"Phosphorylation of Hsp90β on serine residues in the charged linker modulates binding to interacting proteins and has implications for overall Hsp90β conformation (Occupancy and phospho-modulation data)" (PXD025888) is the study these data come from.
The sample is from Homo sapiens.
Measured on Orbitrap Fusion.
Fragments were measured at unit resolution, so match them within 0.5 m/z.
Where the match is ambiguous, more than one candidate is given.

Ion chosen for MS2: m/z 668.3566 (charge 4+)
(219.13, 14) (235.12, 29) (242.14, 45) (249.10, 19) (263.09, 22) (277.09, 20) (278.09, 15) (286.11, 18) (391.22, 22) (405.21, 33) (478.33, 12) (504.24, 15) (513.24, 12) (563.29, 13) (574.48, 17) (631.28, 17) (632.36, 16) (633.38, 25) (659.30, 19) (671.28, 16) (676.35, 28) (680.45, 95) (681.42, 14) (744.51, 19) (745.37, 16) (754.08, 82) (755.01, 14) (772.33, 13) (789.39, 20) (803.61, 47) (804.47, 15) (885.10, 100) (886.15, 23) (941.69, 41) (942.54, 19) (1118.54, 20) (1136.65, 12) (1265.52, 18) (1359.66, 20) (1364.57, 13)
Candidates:
1. LGDLNYLIYVFPDR[Label:13C(6)15N(4)]PK[Label:13C(6)15N(2)]DEVYSK[Label:13C(6)15N(2)] - 0.99
Formula: C106[13C]18H186N20[15N]8O36; Calculated monoisotopic mass: 2669.3951 Da; Bonds covered: 13 of 21; Protein: Signal transducer and activator of transcription 5B (STAT5B, P51692); Precursor neutral mass: 2669.397 Da; Residues whose order the peaks leave open: L1-D3, L4-N5, P12-D13, R14-D17, S21-K22
Annotated peaks:
  242.14 y2
  286.11 b3
  405.21 y3
  504.24 y4
  513.24 b5
  574.48 y9^2
  633.38 y5
  659.30 b6-NH3
  676.35 b6
  680.45 y11^2
  754.08 y12^2
  772.33 b7-NH3
  789.39 b7
  803.61 y13^2
  885.10 y14^2
  941.69 y15^2
  1136.65 y18^2 or a10
  1359.66 y11